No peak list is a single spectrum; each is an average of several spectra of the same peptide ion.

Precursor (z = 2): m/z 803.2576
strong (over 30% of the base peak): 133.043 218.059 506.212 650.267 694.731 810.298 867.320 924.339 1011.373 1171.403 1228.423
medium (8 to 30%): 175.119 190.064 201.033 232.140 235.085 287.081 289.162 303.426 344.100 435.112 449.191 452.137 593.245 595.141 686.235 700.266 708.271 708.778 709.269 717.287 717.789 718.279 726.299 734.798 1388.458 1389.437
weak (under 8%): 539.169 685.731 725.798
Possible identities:
* GC(cam)C(cam)GC(cam)SGGC(cam)GSGC(cam)GGR: 0.99
Formula: C53H88N24O24S5; Share of listed intensity explained: 72%; Residues whose order the peaks leave open: G1-C2
Peak assignments:
133.043,C(cam) immonium
175.119,y(1)
190.064,a(2)
218.059,b(2)
232.140,y(2)
289.162,y(3)
435.112,b(4)
449.191,y(4)
506.212,y(5)
593.245,y(6)
595.141,b(5)
650.267,y(7)
685.731,y(14)-H2O^2
686.235,y(14)-H2O^2 M+1
694.731,y(14)^2
810.298,y(8)
867.320,y(9)
924.339,y(10)
1011.373,y(11)
1171.403,y(12)
1228.423,y(13)
1388.458,y(14)

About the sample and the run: This sample is of Escherichia coli origin. These are HCD spectra.